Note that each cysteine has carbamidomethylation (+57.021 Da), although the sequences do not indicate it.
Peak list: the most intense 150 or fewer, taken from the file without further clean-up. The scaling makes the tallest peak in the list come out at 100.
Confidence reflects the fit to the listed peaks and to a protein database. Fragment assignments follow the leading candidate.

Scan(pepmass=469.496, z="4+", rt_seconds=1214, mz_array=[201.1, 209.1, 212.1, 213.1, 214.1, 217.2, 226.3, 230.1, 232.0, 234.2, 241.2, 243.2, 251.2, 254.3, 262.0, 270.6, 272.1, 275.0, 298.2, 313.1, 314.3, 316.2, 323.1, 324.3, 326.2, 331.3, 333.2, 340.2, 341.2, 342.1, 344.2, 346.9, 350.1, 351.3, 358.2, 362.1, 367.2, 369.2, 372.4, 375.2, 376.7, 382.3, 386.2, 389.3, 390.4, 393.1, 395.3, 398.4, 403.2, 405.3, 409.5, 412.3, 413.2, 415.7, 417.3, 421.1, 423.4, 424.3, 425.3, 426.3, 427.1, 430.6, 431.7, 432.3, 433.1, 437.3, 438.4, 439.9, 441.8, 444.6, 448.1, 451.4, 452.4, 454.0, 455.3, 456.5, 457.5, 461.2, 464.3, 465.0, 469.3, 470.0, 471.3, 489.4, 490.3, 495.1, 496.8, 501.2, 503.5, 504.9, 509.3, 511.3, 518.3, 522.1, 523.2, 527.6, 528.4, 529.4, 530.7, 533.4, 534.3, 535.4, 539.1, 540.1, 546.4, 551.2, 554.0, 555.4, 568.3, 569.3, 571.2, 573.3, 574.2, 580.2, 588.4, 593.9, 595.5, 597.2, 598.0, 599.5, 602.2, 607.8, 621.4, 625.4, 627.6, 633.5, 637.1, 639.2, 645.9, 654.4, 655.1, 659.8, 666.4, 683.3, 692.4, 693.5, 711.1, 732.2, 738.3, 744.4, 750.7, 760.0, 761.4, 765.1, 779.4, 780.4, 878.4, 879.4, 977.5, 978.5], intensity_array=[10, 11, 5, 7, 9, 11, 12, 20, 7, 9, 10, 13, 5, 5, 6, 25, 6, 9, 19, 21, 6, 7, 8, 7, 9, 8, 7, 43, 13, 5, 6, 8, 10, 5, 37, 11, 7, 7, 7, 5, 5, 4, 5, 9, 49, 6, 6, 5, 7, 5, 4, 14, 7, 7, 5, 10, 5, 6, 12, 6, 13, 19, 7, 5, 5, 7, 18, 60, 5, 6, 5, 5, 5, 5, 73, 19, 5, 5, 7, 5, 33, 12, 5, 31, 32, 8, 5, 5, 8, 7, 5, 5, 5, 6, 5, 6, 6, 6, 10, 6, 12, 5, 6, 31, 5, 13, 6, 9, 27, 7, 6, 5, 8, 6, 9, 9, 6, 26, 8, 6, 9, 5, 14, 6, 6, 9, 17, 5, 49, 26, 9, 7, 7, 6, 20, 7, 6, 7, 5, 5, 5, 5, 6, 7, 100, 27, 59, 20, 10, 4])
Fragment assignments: 234.2 [y2+], 362.1 [y3+], 490.3 [y4+], 621.4 [y5+], 692.4 [y6+], 346.9 [y6++], 779.4 [y7+], 390.4 [y7++], 878.4 [y8+], 439.9 [y8++], 977.5 [y9+], 489.4 [y9++], 540.1 [y10++], 243.2 [b2+], 358.2 [b3+], 455.3 [b4+], 568.3 [b5+], 217.2 [y2-NH3+], 340.2 [b3-H2O+], 654.4 [y12++ or a6+], 456.5 [b4+ iso1], 569.3 [b5+ iso1], 879.4 [y8+ iso1], 978.5 [y9+ iso1]
Likeliest peptide: NKDPLNDTVVSAMKQSK
Assignment confidence: 0.99
Formula: C78H135N23O28S; Bond coverage: 13 of 16; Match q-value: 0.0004; Protein's organism: Caenorhabditis elegans

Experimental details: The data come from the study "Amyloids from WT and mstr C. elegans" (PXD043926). Organism(s): Caenorhabditis elegans. Experimental condition: strain: N2; genotype: wild type; material: whole worms; time: young adult; extract: amyloid enrichment (water-recovered, NaCl-precipitated insoluble fraction). Protease used: trypsin. Instrument used: Orbitrap Fusion Lumos. Fragmentation used: HCD. Fragment m/z values are accurate only to about 0.5.